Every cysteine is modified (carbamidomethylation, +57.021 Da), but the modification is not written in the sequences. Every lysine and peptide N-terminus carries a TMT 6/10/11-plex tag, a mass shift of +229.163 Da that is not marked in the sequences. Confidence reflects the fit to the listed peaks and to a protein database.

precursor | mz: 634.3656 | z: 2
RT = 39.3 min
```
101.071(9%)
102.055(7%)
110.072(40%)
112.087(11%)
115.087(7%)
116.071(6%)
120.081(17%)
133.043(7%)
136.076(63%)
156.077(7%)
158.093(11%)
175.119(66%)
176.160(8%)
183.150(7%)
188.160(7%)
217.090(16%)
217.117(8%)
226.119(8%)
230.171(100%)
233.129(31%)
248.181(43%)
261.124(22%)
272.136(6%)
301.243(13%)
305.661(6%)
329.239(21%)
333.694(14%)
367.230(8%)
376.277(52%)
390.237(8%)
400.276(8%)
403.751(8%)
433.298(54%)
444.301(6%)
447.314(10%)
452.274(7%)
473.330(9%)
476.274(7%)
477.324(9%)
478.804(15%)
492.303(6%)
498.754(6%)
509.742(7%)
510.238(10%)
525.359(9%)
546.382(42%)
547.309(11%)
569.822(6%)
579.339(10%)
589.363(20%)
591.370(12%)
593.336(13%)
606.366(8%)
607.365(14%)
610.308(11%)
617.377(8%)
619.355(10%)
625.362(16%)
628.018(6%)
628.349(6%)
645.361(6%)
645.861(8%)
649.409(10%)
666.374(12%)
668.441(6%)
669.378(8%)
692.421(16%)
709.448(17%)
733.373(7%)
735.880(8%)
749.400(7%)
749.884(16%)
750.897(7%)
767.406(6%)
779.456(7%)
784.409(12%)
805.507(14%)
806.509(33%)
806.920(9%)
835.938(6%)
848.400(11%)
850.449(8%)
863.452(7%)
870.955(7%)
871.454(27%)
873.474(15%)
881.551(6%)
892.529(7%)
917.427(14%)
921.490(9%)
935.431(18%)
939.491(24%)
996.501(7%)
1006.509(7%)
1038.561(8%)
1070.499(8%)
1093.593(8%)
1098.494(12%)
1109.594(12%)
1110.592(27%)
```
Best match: VYSLLSSNR (confidence 99%)
Mods: only the fixed ones
Backbone bonds with an ion: 7 of 8
Order taken from the database: S7-N8
Labelled peaks: 175.119 = y1 +R, 939.491 = y8, 329.239 = b1 +V, 492.303 = b2 +Y, 579.339 = b3 +S, 692.421 = b4 +L, 805.507 = b5 +L, 892.529 = b6 +S, 158.093 = y1-NH3, 272.136 = y2-NH3, 921.490 = y8-H2O, 301.243 = a1, 625.362 = prec-H2O++, 112.087 = imm. R-NH3, 136.076 = imm. Y, 230.171 = cleaved tag

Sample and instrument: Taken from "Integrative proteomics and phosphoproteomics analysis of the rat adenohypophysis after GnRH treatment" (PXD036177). The sample originates from Rattus norvegicus. Conditions of this sample: material: adenohypophysis; multiplexed conditions: negative control and GnRH (gonadorelin) treated. The protein sample was treated with trypsin for digestion. The instrument in this experiment was Q Exactive HF; ions were fragmented by HCD.